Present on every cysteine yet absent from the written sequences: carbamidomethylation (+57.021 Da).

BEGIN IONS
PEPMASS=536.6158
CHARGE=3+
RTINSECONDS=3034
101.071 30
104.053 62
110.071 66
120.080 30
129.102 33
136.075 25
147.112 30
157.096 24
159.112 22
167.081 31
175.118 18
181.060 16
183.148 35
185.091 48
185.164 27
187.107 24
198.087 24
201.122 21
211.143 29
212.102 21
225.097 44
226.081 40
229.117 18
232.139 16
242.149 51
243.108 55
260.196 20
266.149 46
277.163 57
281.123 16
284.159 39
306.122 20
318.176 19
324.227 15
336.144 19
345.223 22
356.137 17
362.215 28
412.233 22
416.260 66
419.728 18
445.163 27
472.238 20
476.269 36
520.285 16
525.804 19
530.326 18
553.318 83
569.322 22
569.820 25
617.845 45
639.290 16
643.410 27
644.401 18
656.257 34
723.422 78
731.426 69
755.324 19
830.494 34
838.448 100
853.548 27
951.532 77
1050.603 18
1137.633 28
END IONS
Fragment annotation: 175.118 is y1 +R, 232.139 is y2 +G, 345.223 is y3 +L, 416.260 is y4 +A, 553.318 is y5 +H, 277.163 is y5²⁺, 723.422 is y7 +GI, 362.215 is y7²⁺, 838.448 is y8 +D, 419.728 is y8²⁺, 951.532 is y9 +I, 476.269 is y9²⁺, 1050.603 is y10 +V, 525.804 is y10²⁺, 1137.633 is y11 +S, 569.322 is y11²⁺, 617.845 is y12²⁺ +P, 412.233 is y12³⁺, 243.108 is b2 +QN, 225.097 is b2-H2O, 226.081 is b2-NH3, 356.137 is b3-H2O, 639.290 is b6-H2O, 101.071 is a1, 157.096 is internal-PS-CO, 159.112 is internal-SV-CO, 167.081 is internal-PS-H2O, 185.091 is internal-PS, 187.107 is internal-SV, 201.122 is internal-ID-CO, 229.117 is internal-ID, 242.149 is internal-ALG, 266.149 is internal-PSV-H2O, 284.159 is internal-PSV, 104.053 is imm M, 110.071 is imm H, 569.820 is y11²⁺ M+1
Top hit: QNMPSVIDGIHALGR
Estimated confidence: 0.99
Mods: none
Chemical formula: C68H114N22O21S
Precursor mass error: +0.4 ppm
Neutral mass: 1606.826 Da

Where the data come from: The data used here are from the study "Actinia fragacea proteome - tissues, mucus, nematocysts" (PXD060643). The origin of the sample is Actinia fragacea. Recorded for this sample: extract: SDT buffer protein extract, trypsin digest. Digestion enzyme: trypsin. The mass spectrometer used for acquisition was Q Exactive HF.